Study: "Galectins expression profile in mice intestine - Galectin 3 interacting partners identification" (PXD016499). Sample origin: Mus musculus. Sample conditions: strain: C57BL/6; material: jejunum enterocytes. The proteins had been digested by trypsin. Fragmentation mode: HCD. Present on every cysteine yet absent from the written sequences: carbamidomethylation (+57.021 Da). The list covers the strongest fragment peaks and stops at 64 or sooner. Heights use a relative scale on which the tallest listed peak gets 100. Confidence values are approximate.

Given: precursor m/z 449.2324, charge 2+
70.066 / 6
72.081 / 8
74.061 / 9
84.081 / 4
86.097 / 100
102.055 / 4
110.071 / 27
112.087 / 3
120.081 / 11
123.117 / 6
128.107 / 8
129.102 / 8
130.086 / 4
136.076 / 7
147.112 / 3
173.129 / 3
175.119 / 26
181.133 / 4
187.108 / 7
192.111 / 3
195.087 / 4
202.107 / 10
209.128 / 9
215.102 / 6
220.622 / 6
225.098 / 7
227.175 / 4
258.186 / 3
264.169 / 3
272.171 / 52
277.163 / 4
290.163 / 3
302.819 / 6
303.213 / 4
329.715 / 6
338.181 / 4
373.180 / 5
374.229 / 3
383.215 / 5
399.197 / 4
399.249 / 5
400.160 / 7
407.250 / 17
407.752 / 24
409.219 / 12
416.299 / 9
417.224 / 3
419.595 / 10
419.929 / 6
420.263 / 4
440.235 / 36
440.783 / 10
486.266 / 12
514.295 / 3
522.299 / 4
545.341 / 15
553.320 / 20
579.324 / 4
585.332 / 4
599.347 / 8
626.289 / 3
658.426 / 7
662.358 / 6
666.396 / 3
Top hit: unknown
Precursor neutral mass: 896.450 Da